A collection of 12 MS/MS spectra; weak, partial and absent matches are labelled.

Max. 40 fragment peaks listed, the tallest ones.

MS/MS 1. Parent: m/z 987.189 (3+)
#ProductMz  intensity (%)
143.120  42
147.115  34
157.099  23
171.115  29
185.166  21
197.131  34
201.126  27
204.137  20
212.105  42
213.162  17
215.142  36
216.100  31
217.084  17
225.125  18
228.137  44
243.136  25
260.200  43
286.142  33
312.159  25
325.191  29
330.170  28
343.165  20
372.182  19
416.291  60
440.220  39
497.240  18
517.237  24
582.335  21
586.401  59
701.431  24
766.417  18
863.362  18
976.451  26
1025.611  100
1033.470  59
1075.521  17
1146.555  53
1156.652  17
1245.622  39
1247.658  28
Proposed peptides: not identified

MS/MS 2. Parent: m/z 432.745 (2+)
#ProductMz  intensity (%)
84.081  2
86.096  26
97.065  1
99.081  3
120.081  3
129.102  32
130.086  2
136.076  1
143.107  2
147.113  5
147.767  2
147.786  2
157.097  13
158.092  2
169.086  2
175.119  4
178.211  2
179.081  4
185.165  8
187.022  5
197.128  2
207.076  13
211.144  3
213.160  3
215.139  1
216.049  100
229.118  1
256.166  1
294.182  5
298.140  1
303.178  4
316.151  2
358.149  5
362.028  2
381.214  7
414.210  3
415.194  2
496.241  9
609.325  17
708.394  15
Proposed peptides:
* (+42.01)-IVIDSFK as its M+1 isotope: 0.90
Interpreted peaks:
129.10 y1-H2O
86.10 immonium L/I
609.33 y5
708.39 y6
496.24 y4
381.21 y3
294.18 y2
147.11 y1
120.08 immonium F
84.08 immonium K-NH3
130.09 y1-NH3
316.15 int(IDS)
298.14 int(IDS-H2O)

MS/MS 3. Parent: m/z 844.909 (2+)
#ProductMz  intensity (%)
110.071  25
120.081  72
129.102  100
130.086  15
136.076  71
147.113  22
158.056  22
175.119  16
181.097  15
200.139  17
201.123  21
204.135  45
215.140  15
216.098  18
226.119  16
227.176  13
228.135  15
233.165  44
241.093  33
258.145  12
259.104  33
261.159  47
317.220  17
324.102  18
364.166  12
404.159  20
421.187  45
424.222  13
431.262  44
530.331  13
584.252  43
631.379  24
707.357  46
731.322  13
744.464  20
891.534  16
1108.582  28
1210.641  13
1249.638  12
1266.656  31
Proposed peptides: no reliable match

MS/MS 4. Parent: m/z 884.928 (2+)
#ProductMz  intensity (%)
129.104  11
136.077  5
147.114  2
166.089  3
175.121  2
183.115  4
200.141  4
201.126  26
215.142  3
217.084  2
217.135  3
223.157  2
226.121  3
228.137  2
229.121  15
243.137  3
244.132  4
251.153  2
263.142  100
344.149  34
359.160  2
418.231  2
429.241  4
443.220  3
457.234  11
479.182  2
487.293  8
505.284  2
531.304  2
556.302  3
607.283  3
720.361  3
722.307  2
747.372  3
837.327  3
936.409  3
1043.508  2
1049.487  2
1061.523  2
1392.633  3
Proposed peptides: unidentified

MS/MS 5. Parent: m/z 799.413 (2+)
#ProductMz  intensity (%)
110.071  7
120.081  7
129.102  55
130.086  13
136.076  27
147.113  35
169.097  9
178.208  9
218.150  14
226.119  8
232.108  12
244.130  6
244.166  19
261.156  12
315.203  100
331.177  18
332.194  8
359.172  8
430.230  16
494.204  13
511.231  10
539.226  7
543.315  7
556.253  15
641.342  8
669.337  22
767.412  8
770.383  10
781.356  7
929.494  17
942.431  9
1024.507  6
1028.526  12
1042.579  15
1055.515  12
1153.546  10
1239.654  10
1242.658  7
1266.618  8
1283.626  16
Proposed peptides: unassigned

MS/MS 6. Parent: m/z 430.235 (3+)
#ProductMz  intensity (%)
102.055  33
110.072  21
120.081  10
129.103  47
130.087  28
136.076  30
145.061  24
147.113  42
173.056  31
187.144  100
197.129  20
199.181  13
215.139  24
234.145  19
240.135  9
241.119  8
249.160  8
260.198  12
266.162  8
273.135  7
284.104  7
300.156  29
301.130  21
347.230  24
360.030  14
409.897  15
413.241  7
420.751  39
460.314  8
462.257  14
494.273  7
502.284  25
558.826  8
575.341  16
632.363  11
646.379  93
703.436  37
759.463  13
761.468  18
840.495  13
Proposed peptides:
* (+42.01)-EIYHKLDSIK as its M+1 isotope: 0.90
Interpreted peaks:
129.10 y1-H2O
147.11 y1
420.75 y7++
703.44 y6
102.06 immonium E
136.08 immonium Y
130.09 y1-NH3
502.28 y8++
347.23 y3
110.07 immonium H
575.34 y5
462.26 y4
840.50 y7
260.20 y2
558.83 y9++
494.27 int(HKLD)

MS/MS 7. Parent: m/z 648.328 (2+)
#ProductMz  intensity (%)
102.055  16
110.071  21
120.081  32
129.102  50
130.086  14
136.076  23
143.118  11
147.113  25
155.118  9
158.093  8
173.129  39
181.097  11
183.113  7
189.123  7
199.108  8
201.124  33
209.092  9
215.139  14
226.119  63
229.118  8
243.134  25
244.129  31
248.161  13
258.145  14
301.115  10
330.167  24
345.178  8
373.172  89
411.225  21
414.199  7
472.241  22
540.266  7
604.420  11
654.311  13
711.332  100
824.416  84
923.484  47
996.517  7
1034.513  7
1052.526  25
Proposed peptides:
* (+42.01)-SLEVLGNEYTK as its M+1 isotope: 0.90
Interpreted peaks:
711.33 y6
824.42 y7
129.10 y1-H2O
923.48 y8
201.12 int(EV-CO)
147.11 y1
1052.53 y9
243.13 b2
136.08 immonium Y
411.23 y3
102.06 a1
215.14 a2
130.09 y1-NH3
248.16 y2
654.31 y5
301.12 int(GNE)
229.12 int(EV)
540.27 y4
1034.51 y9-H2O
414.20 int(LGNE)

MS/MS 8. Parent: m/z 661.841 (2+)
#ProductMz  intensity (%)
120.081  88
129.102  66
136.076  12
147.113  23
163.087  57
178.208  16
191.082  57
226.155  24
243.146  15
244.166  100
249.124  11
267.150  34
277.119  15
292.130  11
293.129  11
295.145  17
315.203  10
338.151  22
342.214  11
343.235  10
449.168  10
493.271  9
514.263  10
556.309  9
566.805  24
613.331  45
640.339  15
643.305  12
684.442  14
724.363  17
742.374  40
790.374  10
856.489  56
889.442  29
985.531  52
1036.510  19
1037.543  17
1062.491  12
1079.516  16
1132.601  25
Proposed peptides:
* (+42.01)-FFEGDVNKVPK as its M+1 isotope: 0.90
Interpreted peaks:
244.17 y2
120.08 immonium F
129.10 y1-H2O
856.49 y8
985.53 y9
1132.60 y10
226.16 y2-H2O
566.81 y10++
147.11 y1
684.44 y6
342.21 int(VNK)
343.24 y3
449.17 int(FEGD)
493.27 y9++

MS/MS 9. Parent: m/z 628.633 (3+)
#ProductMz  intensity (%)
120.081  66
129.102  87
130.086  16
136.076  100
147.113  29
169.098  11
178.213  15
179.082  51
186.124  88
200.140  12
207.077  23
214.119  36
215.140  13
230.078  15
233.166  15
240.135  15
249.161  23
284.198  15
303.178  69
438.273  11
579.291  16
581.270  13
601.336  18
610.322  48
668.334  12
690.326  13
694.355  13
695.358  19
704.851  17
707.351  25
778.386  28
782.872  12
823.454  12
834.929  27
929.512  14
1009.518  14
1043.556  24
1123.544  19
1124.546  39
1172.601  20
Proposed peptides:
* (+42.01)-YLNDYENSQIYYKK as its M+1 isotope: 0.98
Interpreted peaks:
136.08 immonium Y
129.10 y1-H2O
147.11 y1
1043.56 y8
1172.60 y9
601.34 y4
130.09 y1-NH3
929.51 y7
782.87 y12++
668.33 y10++
438.27 y3

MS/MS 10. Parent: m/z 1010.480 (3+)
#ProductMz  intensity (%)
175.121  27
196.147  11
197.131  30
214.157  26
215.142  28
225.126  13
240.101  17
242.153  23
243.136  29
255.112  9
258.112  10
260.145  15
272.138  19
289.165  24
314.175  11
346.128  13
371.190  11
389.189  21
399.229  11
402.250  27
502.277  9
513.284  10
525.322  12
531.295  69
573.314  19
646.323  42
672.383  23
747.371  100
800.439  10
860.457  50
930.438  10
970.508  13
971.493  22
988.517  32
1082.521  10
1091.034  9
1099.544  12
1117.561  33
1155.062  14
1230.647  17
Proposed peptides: unknown

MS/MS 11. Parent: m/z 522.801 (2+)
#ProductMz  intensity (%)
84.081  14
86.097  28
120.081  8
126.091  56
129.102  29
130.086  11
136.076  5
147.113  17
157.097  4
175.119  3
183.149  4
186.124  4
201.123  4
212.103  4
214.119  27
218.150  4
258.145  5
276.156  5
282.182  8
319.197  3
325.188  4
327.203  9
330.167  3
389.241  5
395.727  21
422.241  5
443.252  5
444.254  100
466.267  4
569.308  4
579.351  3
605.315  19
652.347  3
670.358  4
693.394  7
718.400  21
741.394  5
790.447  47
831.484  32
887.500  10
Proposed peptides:
* VNITLIN(+0.98)EK: 0.95
Interpreted peaks:
831.48 y7
129.10 y1-H2O
86.10 immonium L/I
214.12 b2
718.40 y6
147.11 y1
84.08 immonium K-NH3
130.09 y1-NH3
327.20 b3
443.25 int(TLIN(+0.98))
276.16 y2
258.15 y2-H2O
186.12 a2

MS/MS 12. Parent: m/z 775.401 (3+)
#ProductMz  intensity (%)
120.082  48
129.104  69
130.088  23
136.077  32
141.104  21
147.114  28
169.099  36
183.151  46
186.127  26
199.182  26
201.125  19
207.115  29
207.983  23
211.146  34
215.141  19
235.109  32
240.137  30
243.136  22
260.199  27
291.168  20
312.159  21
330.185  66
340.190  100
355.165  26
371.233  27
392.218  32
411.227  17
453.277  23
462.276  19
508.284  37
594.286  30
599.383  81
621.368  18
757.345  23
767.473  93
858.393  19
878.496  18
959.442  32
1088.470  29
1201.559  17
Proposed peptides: unknown

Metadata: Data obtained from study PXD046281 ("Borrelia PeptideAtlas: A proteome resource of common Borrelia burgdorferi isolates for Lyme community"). The sample derives from Borreliella burgdorferi. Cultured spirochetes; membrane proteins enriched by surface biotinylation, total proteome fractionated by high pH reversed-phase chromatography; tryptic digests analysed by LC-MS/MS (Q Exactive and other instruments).